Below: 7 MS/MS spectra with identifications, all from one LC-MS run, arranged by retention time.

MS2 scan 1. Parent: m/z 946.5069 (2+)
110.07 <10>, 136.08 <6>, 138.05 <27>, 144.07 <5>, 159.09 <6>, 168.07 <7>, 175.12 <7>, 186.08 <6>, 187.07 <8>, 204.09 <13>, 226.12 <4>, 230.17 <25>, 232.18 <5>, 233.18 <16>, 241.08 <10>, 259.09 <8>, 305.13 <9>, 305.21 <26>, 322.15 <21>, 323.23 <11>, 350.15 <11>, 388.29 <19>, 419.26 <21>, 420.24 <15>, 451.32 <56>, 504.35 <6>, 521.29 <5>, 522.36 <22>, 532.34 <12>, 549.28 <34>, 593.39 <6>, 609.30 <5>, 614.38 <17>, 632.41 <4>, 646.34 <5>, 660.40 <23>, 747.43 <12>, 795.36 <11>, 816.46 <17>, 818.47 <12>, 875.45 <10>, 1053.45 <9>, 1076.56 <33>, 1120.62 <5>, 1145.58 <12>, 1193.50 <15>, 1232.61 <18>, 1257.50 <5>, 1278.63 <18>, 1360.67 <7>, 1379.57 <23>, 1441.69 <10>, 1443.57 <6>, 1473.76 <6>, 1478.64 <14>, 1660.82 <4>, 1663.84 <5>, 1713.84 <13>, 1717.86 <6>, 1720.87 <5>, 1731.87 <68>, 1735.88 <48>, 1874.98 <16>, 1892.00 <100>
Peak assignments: 451.32 (y1+) | 614.38 (y2+) | 816.46 (y3+) | 1145.58 (y6+) | 1232.61 (y7+) | 1360.67 (y8+) | 1473.76 (y9+) | 419.26 (b1+) | 532.34 (b2+) | 660.40 (b3+) | 747.43 (b4+) | 818.47 (b5+) | 1076.56 (b7+) | 1278.63 (b8+) | 1441.69 (b9+) | 504.35 (a2+) | 632.41 (a3+) | 1892.00 (parent+) | 136.08 (imm(Y)) | 159.09 (imm(W)) | 305.21 (whole tag)
ID: [+304.2071]-NLQSAEEW[+15.9949]YK[+304.2071]
Certainty: very likely

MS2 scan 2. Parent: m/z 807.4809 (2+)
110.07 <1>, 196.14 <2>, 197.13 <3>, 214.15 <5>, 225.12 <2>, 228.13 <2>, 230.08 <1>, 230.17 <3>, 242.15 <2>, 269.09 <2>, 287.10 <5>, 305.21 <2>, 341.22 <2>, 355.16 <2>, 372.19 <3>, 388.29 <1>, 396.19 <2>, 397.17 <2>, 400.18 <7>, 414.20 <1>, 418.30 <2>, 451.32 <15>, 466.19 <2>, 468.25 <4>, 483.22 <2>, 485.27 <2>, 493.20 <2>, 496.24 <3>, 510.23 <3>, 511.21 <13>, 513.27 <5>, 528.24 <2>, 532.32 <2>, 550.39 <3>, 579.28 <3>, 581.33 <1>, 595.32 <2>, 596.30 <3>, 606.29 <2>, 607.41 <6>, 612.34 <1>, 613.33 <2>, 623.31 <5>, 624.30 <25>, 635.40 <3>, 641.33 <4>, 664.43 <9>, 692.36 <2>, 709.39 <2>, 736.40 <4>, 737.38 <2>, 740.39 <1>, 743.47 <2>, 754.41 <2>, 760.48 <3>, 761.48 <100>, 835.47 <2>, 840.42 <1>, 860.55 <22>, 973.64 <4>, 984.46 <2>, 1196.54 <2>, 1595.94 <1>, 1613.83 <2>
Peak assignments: 451.32 (y1+) | 550.39 (y2+) | 607.41 (y3+) | 664.43 (y4+) | 761.48 (y5+) | 860.55 (y6+) | 973.64 (y7+) | 242.15 (b2+) | 414.20 (b4+) | 528.24 (b5+) | 641.33 (b6+) | 754.41 (b7+) | 225.12 (b2-NH3+) | 396.19 (b4-H2O+) | 397.17 (b4-NH3+) | 510.23 (b5-H2O+) | 511.21 (b5-NH3+) | 623.31 (b6-H2O+) | 624.30 (b6-NH3+) | 736.40 (b7-H2O+) | 737.38 (b7-NH3+) | 835.47 (b8-H2O+) | 214.15 (a2+) | 613.33 (a6+) | 197.13 (VP internal) | 228.13 (NL internal) | 230.08 (DN internal) | 287.10 (GDN internal) | 341.22 (NLI internal) | 400.18 (IGDN internal) | 305.21 (whole tag)
ID: QIGDNLIVPGGVK[+304.2071]
Certainty: near certain

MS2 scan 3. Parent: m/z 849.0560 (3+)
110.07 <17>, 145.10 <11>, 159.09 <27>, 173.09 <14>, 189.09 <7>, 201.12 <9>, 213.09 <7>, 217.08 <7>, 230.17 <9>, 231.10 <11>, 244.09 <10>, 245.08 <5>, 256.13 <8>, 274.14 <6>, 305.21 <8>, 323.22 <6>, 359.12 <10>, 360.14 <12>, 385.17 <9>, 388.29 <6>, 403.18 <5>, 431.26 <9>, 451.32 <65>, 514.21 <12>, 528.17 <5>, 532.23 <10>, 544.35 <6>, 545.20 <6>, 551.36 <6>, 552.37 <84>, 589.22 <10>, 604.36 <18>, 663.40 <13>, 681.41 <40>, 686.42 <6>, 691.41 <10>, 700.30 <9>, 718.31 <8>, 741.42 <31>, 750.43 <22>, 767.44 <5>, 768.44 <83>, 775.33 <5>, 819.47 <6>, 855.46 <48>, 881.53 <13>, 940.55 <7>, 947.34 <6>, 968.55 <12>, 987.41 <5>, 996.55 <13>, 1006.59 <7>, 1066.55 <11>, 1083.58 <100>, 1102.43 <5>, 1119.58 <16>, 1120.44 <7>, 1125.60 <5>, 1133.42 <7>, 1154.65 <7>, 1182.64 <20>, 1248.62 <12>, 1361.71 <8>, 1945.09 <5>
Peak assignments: 451.32 (y1+) | 552.37 (y2+) | 681.41 (y3+) | 768.44 (y4+) | 881.53 (y5+) | 996.55 (y6+) | 1125.60 (y7+) | 173.09 (b2+) | 274.14 (b3+) | 403.18 (b4+) | 532.23 (b5+) | 718.31 (b6+) | 775.33 (b7+) | 1120.44 (b10+) | 663.40 (y3-H2O+) | 750.43 (y4-H2O+) | 256.13 (b3-H2O+) | 385.17 (b4-H2O+) | 514.21 (b5-H2O+) | 700.30 (b6-H2O+) | 987.41 (b9-H2O+) | 1102.43 (b10-H2O+) | 145.10 (a2+) | 189.09 (SE-CO internal) | 201.12 (LS internal) | 213.09 (TE-H2O internal) | 217.08 (SE internal) | 231.10 (TE internal) | 244.09 (NE internal) | 245.08 (ED internal) | 359.12 (NED internal) | 360.14 (TEE internal) | 545.20 (EDWN internal) | 159.09 (imm(W)) | 305.21 (whole tag)
ID: TATEEWGTEDWNEDLSETK[+304.2071]
Certainty: near certain

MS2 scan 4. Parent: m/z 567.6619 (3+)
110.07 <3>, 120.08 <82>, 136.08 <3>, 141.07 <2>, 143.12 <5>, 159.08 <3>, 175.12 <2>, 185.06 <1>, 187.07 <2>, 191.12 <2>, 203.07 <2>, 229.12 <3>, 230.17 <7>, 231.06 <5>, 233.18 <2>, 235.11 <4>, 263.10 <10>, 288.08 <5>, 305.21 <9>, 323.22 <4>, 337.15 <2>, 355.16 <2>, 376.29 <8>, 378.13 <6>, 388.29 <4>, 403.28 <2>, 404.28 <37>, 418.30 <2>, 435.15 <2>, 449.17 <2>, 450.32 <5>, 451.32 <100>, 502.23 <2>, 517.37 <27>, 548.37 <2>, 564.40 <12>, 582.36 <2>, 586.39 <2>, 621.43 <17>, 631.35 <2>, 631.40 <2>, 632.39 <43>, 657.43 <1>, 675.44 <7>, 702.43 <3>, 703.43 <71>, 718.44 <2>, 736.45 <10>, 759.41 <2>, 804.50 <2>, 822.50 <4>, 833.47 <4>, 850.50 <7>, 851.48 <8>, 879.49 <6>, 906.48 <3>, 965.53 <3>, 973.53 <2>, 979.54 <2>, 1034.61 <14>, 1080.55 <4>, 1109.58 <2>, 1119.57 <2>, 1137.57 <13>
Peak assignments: 451.32 (y1+) | 564.40 (y2+) | 621.43 (y3+) | 736.45 (y4+) | 851.48 (y5+) | 404.28 (b1+) | 517.37 (b2+) | 632.39 (b3+) | 703.43 (b4+) | 850.50 (b5+) | 965.53 (b6+) | 1080.55 (b7+) | 1137.57 (b8+) | 718.44 (y4-H2O+) | 833.47 (b5-NH3+) | 1119.57 (b8-H2O+) | 376.29 (a1+) | 675.44 (a4+) | 822.50 (a5+) | 1109.58 (a8+) | 159.08 (N[+0.9840]A-CO internal) | 187.07 (N[+0.9840]A internal) | 203.07 (DD-CO internal) | 229.12 (IN[+0.9840] internal) | 231.06 (DD internal) | 235.11 (FD-CO internal) | 263.10 (FD internal) | 288.08 (DDG internal) | 378.13 (FDD internal) | 435.15 (FDDG internal) | 449.17 (N[+0.9840]AFD internal) | 120.08 (imm(F)) | 305.21 (whole tag)
ID: [+304.2071]-VIN[+0.9840]AFDDGLK[+304.2071]
Certainty: near certain

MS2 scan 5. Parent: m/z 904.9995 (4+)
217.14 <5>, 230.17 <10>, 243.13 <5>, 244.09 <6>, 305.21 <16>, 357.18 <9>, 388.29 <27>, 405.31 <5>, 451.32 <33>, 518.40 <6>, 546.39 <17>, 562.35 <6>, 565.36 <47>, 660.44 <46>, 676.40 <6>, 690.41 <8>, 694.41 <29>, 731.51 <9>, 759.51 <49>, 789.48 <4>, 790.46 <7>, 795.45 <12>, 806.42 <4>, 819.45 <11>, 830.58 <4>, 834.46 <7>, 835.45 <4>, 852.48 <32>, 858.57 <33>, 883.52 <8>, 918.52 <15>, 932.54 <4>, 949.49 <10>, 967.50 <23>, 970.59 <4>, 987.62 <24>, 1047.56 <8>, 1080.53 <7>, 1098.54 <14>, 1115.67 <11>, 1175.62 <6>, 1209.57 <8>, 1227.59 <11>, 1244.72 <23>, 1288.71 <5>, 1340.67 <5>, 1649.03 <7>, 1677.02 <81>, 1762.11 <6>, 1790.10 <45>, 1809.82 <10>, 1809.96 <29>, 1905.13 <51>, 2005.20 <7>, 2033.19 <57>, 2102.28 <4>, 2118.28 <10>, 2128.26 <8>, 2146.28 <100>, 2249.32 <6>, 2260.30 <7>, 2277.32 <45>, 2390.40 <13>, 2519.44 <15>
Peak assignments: 451.32 (y1+) | 565.36 (y2+) | 694.41 (y3+) | 795.45 (y4+) | 852.48 (y5+) | 967.50 (y6+) | 1098.54 (y7+) | 1227.59 (y8+) | 1340.67 (y9+) | 546.39 (b2+) | 660.44 (b3+) | 759.51 (b4+) | 858.57 (b5+) | 987.62 (b6+) | 1115.67 (b7+) | 1244.72 (b8+) | 1677.02 (b9+) | 1790.10 (b10+) | 1905.13 (b11+) | 2033.19 (b12+) | 2146.28 (b13+) | 2277.32 (b14+) | 2390.40 (b15+) | 2519.44 (b16+) | 676.40 (y3-H2O+) | 834.46 (y5-H2O+) | 835.45 (y5-NH3+) | 949.49 (y6-H2O+) | 1080.53 (y7-H2O+) | 1209.57 (y8-H2O+) | 970.59 (b6-NH3+) | 2128.26 (b13-H2O+) | 2260.30 (b14-NH3+) | 405.31 (a1+) | 518.40 (a2+) | 731.51 (a4+) | 830.58 (a5+) | 1649.03 (a9+) | 1762.11 (a10+) | 2005.20 (a12+) | 2118.28 (a13+) | 2249.32 (a14+) | 243.13 (IE internal) | 244.09 (DQ internal) | 357.18 (VEQ internal) | 562.35 (EK[+304.2071] internal) | 690.41 (QEK[+304.2071] internal) | 789.48 (K[+304.2071]IDQ internal) | 790.46 (EK[+304.2071]ID internal) | 819.45 (EQEK[+304.2071] internal) | 305.21 (whole tag)
ID: K[+304.2071]LNVVEQEK[+304.2071]IDQLMIEMDGTENK[+304.2071]
Certainty: near certain

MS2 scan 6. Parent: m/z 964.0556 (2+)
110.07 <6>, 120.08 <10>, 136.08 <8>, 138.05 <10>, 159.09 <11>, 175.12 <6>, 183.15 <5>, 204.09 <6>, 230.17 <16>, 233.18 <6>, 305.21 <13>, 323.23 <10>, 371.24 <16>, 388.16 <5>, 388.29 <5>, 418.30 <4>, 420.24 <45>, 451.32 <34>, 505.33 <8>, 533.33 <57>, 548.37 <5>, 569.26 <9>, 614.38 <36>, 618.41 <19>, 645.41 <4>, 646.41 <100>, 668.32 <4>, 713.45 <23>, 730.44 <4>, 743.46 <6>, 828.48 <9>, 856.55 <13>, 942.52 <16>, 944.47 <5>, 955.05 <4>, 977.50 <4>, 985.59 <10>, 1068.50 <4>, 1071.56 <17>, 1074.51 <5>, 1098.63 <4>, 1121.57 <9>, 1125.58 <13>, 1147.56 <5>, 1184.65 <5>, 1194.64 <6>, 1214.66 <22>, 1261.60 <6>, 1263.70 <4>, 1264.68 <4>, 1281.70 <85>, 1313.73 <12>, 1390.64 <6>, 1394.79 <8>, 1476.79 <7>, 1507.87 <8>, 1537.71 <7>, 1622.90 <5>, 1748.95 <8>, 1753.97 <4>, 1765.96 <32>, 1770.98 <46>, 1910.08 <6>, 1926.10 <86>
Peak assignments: 451.32 (y1+) | 614.38 (y2+) | 713.45 (y3+) | 828.48 (y4+) | 942.52 (y5+) | 1071.56 (y6+) | 1184.65 (y7+) | 1281.70 (y8+) | 1394.79 (y9+) | 1507.87 (y10+) | 420.24 (b1+) | 533.33 (b2+) | 646.41 (b3+) | 743.46 (b4+) | 856.55 (b5+) | 985.59 (b6+) | 1214.66 (b8+) | 1313.73 (b9+) | 1476.79 (b10+) | 1263.70 (y8-H2O+) | 1264.68 (y8-NH3+) | 505.33 (a2+) | 618.41 (a3+) | 955.05 (parent-H2O++) | 569.26 (PIEND internal) | 668.32 (PIENDV internal) | 136.08 (imm(Y)) | 305.21 (whole tag)
ID: [+304.2071]-DLLPIENDVYK[+304.2071]
Certainty: near certain

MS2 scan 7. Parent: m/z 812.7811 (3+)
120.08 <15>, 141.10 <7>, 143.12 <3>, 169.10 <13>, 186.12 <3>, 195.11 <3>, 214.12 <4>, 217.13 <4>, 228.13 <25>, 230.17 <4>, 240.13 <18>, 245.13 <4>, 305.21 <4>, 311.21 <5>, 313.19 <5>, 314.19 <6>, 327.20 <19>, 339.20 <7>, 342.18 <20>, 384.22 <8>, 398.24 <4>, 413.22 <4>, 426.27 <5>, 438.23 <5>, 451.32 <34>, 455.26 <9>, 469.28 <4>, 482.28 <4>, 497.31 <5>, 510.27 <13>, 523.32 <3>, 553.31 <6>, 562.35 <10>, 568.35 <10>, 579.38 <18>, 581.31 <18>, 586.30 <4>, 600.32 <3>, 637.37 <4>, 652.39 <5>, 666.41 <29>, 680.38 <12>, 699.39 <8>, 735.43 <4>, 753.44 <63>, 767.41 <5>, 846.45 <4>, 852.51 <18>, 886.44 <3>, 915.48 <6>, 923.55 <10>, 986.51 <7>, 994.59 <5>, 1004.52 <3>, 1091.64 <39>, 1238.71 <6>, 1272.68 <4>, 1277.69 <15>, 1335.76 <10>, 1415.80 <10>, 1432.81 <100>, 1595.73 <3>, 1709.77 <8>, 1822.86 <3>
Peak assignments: 451.32 (y1+) | 579.38 (y2+) | 666.41 (y3+) | 753.44 (y4+) | 852.51 (y5+) | 923.55 (y6+) | 994.59 (y7+) | 1091.64 (y8+) | 1238.71 (y9+) | 1335.76 (y10+) | 1432.81 (y11+) | 228.13 (b2+) | 327.20 (b3+) | 426.27 (b4+) | 497.31 (b5+) | 568.35 (b6+) | 699.39 (b7+) | 846.45 (b8+) | 1004.52 (b10+) | 562.35 (y2-NH3+) | 735.43 (y4-H2O+) | 915.48 (b9-H2O+) | 986.51 (b10-H2O+) | 141.10 (AP-CO internal) | 169.10 (AP internal) | 186.12 (NV-CO internal) | 195.11 (PP internal) | 214.12 (NV internal) | 217.13 (PF-CO internal) | 240.13 (PAA internal) | 245.13 (PF internal) | 313.19 (NVV internal) | 339.20 (PAAV internal) | 342.18 (PPF internal) | 384.22 (NVVA internal) | 413.22 (APPF internal) | 510.27 (PPFPA internal) | 581.31 (PPFPAA internal) | 120.08 (imm(F)) | 305.21 (whole tag)
ID: INVVAAMFSAPPFPAAVSSQK[+304.2071]
Certainty: near certain

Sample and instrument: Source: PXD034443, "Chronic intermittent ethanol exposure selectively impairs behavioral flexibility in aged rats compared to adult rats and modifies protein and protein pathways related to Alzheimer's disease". The biological material was derived from Rattus norvegicus. Conditions of this sample: material: hippocampus; time: young adult (8 weeks old at start); tmt mix: ethanol gavage and water gavage rats; fraction: 23. Enzyme used for proteolysis: trypsin. Tandem mass spectra were obtained on Q Exactive HF.